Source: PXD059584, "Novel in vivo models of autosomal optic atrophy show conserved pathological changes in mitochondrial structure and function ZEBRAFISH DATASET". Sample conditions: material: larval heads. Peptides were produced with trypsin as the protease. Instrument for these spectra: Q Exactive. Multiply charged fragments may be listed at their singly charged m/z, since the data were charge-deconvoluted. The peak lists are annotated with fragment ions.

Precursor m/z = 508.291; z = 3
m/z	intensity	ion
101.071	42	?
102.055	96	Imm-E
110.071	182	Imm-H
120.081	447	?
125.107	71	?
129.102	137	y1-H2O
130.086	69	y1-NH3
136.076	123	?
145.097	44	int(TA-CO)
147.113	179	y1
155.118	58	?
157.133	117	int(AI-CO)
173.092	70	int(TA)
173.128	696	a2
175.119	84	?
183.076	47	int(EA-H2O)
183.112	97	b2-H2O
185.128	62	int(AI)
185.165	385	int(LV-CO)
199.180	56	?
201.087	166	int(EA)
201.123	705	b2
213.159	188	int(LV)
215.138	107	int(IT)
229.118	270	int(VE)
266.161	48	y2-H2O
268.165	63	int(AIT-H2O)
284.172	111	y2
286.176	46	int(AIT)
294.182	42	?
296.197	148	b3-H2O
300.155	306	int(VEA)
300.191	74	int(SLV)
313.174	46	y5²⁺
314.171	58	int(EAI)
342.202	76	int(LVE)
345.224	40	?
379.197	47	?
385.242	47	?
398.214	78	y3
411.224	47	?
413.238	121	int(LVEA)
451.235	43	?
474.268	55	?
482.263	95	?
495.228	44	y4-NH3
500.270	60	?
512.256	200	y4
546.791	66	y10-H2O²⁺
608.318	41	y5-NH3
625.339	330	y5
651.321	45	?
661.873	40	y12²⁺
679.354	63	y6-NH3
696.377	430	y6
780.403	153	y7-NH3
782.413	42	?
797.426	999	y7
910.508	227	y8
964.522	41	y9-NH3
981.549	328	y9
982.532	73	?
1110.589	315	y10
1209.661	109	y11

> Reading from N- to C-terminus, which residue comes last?
That is lysine (K).

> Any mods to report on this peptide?
No, there is none to report.

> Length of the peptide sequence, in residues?
14 residues.

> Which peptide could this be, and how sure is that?
LSLVEAITALNNHK, near certain

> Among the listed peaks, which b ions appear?
b2.

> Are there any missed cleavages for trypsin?
Zero missed sites.